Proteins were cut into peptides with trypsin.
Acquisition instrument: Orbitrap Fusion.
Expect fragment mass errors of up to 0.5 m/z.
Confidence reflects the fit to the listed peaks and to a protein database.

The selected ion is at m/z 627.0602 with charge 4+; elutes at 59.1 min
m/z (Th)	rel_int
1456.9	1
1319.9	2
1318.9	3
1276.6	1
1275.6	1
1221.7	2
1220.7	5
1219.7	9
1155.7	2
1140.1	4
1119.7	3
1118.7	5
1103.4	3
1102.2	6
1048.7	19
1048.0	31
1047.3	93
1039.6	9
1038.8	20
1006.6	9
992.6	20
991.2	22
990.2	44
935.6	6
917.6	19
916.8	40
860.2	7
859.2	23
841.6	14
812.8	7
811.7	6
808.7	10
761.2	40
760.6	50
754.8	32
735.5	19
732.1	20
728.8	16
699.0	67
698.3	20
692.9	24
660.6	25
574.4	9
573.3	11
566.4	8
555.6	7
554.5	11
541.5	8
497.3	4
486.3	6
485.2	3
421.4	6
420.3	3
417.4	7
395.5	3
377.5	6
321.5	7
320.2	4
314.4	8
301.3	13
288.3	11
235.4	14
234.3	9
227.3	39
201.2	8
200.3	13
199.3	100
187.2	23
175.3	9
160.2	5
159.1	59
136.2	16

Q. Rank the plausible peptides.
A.
* LLSVNFDTC[+57.0215]HVTNYSLSHEIR: 99%

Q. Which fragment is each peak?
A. 136.2 is Imm-Y, 175.3 is y1, 199.3 is a2, 227.3 is b2, 288.3 is y2, 314.4 is b3, 321.5 is y5++, 417.4 is y3, 421.4 is y7++, 554.5 is y4, 573.3 is y14+++, 698.3 is y17+++, 728.8 is y12++, 760.6 is y19+++, 808.7 is y13++, 841.6 is y7, 859.2 is y14++, 916.8 is y15++, 990.2 is y16++, 1047.3 is y17++, 1118.7 is y9, 1119.7 is y9 isotope, 1140.1 is y19++, 1219.7 is y10, 1220.7 is y10 isotope, 1318.9 is y11, 1319.9 is y11 isotope

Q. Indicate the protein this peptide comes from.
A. Protein REDUCED CHLOROPLAST COVERAGE 1 (REC1, F4HS99), residues 54 to 74; the same sequence is also encoded elsewhere (other genes: 4).

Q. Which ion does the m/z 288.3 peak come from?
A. The identity of the m/z 288.3 peak is y2: the last 2 residues (IR), charge 1+.

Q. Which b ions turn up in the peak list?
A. b2 and b3.